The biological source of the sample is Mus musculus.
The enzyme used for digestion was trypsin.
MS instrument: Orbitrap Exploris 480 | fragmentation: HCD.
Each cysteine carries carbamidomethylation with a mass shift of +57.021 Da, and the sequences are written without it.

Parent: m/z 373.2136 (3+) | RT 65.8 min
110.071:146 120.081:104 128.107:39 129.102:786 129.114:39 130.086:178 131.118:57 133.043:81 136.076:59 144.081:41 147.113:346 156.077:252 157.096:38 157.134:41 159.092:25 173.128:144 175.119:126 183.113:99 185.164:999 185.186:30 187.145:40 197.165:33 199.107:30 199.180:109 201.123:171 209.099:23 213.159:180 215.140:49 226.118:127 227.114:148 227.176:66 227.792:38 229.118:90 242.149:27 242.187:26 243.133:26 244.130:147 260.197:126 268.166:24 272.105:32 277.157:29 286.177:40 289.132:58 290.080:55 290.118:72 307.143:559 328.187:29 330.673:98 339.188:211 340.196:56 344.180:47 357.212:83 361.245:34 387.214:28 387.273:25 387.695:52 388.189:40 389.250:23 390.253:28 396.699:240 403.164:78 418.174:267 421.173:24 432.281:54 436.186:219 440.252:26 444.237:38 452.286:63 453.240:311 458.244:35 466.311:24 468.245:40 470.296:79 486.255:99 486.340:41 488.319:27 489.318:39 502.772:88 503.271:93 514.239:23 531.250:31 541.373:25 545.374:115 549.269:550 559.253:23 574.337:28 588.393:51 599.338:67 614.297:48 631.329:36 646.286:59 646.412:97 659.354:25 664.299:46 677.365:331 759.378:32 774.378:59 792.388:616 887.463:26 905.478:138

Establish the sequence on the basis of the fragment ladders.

Precursor neutral mass is 1116.619 Da (m/z 373.2136, charge state 3+).

y ions: C-terminus first, starting mass water plus a proton (19.018):
y1 147.113: +128.095 = K
y2 307.143: +160.030 = C(+57.02)
y3 436.186: +129.043 = E
y4 549.269: +113.083 = L/I
y5 677.365: +128.096 = K
y6 792.388: +115.023 = D
y7 905.478: +113.090 = L/I
Delta mass, final y ion to intact peptide (MH+): 212.15 = a gap that could be L/I + V

So far the sequence reads <gap 212.15>LDKLECK, with masses in place of the unread parts. Read L as L or I.

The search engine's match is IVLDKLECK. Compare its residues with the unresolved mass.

IV accounts for the 212.15 gap (calc. 212.152).
Whole peptide: calculated 1116.621 Da, measured 1116.619.

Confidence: 99%
Fragment assignments:
- 129.10: y1-18
- 130.09: y1-17
- 133.04: imm C(cam)
- 147.11: y1
- 185.16: a2
- 201.12: int(LD-28)
- 213.16: b2
- 215.14: int(LE-28)
- 229.12: int(LD)
- 242.19: int(KL)
- 243.13: int(LE)
- 244.13: int(DK)
- 289.13: y2-18
- 290.08: int(EC)
- 290.12: y2-17
- 307.14: y2
- 328.19: int(VLD)
- 330.67: y5-17(2+)
- 339.19: y5(2+)
- 357.21: int(LDK)
- 387.70: y6-18(2+)
- 388.19: y6-17(2+)
- 396.70: y6(2+)
- 403.16: int(LEC)
- 418.17: y3-18
- 436.19: y3
- 444.24: y7-18(2+)
- 453.24: y7(2+)
- 470.30: int(LDKL)
- 486.26: int(DKLE)
- 502.77: y8(2+)
- 503.27: y8(2+) 13C
- 549.27: y4
- 659.35: y5-18
- 677.37: y5
- 774.38: y6-18
- 792.39: y6
- 887.46: y7-18
- 905.48: y7